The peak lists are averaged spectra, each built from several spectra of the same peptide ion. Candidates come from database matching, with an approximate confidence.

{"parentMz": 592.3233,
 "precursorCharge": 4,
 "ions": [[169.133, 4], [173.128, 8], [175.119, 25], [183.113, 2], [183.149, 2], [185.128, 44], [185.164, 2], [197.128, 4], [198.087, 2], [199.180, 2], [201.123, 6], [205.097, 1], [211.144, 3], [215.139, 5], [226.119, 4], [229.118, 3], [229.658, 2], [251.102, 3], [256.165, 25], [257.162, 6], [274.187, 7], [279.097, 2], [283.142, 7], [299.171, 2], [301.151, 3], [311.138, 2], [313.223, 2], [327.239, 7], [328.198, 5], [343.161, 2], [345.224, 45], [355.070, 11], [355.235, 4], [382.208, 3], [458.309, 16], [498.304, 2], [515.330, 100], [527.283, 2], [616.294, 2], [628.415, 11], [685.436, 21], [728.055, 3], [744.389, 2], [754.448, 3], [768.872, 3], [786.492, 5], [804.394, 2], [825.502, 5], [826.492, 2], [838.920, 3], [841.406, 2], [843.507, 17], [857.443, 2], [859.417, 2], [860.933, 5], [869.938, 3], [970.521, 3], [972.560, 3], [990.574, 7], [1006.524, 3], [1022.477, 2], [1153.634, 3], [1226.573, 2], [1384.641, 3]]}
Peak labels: 175.119 = y1, 274.187 = y2, 345.224 = y3, 458.309 = y4, 229.658 = y4(2+), 515.330 = y5, 628.415 = y6, 685.436 = y7, 843.507 = y9, 990.574 = y10, 1153.634 = y11, 1006.524 = y19(2+), 728.055 = y21(3+), 185.128 = b2, 256.165 = b3, 355.235 = b4, 527.283 = b6, 754.448 = b8, 970.521 = b10, 869.938 = b17(2+), 257.162 = y2-17, 498.304 = y5-17, 825.502 = y9-18, 972.560 = y10-18, 860.933 = b17-18(2+), 327.239 = a4, 173.128 = int VT-28, 183.113 = int VT-18, 201.123 = int VT, 205.097 = int FG, 251.102 = int DY-28, 279.097 = int DY, 283.142 = int YF-28, 299.171 = int AAVG, 301.151 = int GDK, 311.138 = int YF, 343.161 = int AVGD, 826.492 = y9-18 isotope
Best hit: LAAVGDKVTDKDYFGTGLGIAVR
Confidence in the match: very high
Not ruled out: nothing close
Molecular formula: C106H172N28O33; Monoisotopic mass: 2365.2642 Da; Intensity explained: 83%; Cleavages seen: 16 of 22; From protein: Putative ABC transporter arginine-binding protein 2 (artI, P30859)

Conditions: This one is from Escherichia coli. The method of fragmentation was HCD.